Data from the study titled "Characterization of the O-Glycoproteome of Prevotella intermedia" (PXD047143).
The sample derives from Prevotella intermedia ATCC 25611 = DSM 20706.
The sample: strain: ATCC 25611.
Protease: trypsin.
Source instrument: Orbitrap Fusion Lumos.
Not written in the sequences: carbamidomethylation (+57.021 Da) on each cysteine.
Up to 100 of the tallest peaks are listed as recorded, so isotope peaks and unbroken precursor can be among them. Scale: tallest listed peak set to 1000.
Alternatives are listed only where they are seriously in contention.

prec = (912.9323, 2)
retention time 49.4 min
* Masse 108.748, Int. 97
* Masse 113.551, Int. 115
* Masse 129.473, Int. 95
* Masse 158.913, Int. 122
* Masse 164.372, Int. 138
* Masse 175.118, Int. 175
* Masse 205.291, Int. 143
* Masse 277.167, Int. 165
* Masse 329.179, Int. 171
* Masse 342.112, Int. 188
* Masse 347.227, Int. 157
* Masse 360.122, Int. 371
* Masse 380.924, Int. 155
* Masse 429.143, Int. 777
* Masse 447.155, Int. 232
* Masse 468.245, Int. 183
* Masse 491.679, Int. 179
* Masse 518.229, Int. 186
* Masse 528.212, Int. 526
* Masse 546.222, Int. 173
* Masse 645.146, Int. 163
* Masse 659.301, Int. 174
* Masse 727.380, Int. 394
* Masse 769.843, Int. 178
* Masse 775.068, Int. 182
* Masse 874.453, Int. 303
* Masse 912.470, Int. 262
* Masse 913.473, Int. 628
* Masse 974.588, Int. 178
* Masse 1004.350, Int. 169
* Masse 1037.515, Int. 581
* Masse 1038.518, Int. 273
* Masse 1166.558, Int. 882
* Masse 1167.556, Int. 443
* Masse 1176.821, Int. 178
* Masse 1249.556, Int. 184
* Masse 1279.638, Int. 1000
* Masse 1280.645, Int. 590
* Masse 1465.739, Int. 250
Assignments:
175.118,y1 +R
727.380,y7
874.453,y8 +F
1037.515,y9 +Y
1166.558,y10 +E
1279.638,y11 +L
1465.739,y13 +SV
360.122,b3 +[Delta:H(2)C(2)]-EGM[Oxidation]
447.155,b4 +S
546.222,b5 +V
659.301,b6 +L
342.112,b3-H2O
429.143,b4-H2O
528.212,b5-H2O
518.229,a5
1038.518,y9 isotope
1167.556,y10 isotope
1280.645,y11 isotope
Leading candidate: [Delta:H(2)C(2)]-EGM[Oxidation]SVLEYFISSHGAR
Confidence: fairly high
Calculated monoisotopic mass: 1823.8512 Da | Share of listed intensity explained: 66% | Protein match: DNA-directed RNA polymerase subunit beta' (rpoC, A0A2G9IHY2) | Precursor neutral mass: 1823.850 Da | Stretches of unproven order: E1-M3, I10-A15